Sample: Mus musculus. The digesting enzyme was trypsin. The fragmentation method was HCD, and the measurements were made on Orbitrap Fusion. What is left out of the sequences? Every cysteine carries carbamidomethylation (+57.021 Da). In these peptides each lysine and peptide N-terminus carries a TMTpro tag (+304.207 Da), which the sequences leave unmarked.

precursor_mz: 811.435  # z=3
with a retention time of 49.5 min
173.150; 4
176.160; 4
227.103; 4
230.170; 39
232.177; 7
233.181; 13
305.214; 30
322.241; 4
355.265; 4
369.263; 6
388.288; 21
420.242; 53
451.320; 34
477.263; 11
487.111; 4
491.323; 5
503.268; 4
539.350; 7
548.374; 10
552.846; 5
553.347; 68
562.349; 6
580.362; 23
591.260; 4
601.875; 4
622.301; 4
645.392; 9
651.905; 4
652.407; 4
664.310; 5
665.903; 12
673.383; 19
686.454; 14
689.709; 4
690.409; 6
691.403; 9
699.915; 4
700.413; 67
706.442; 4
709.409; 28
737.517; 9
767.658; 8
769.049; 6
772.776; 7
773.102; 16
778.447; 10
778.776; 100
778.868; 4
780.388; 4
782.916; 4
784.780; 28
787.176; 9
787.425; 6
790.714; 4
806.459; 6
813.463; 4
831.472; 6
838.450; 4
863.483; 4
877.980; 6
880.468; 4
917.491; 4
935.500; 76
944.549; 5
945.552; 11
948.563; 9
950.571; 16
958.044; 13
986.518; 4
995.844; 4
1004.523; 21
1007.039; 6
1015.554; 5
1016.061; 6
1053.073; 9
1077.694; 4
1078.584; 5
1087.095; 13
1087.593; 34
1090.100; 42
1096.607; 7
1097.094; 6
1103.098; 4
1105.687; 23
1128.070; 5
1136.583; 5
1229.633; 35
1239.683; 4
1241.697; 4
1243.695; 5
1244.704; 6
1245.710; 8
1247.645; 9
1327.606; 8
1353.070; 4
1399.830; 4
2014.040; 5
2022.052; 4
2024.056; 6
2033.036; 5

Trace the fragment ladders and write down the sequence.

Precursor: m/z 811.435; charge: 3+; neutral mass: 2431.283 Da.

The y series is read from the C-terminus and starts from water plus a proton (19.018):
y1 451.320: +432.302 = K(+304.21)
y2 580.362: +129.042 = E
y3 709.409: +129.047 = E
y4 838.450: +129.041 = E
y5 935.500: +97.050 = P
y ion 1327.606: +392.106 = a gap, left open
Last y ion to MH+: 1104.68 = a gap, left open

The b-ion series, read from the N-terminus, with a start of 1.007 (one proton):
b1 420.242: +419.235 = D with the terminal +304.21
b2 477.263: +57.021 = G
b4 673.383: +196.120 = a mass that would fit P + V
b5 1105.687: +432.304 = K(+304.21)

Partial sequence: DG(196.120 Da)K(392.106 Da)PEEEK.

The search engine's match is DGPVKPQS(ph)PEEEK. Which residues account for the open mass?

- PV: calculated 196.121, observed 196.120
- PQS(ph): calculated 392.110, observed 392.106
Whole peptide: calculated 2431.282 Da, measured 2431.283.

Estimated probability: 0.99
Annotated peaks:
p-H3PO4^3+	778.776
y5	935.500
b5^2+	553.347
b8-H3PO4^2+	700.413
b1	420.242
y8-H3PO4	1229.633
y1	451.320
tag ion	305.214
y3	709.409
y2	580.362
b5	1105.687
y6-H3PO4	1004.523
b4	673.383
int. GPVK	686.454
y12-H3PO4^2+	958.044
b7^2+	665.903
b2	477.263
a4	645.392
y8	1327.606
y9-H3PO4^2+	831.472
y12^2+	1007.039
y2-H2O	562.349
b11-H3PO4^2+	877.980
y8^2+	664.310
y5-H2O	917.491
a5	1077.694
b8-H3PO4	1399.830
b6^2+	601.875
y4	838.450
y9^2+	880.468
b10-H3PO4^2+	813.463
int. PE	227.103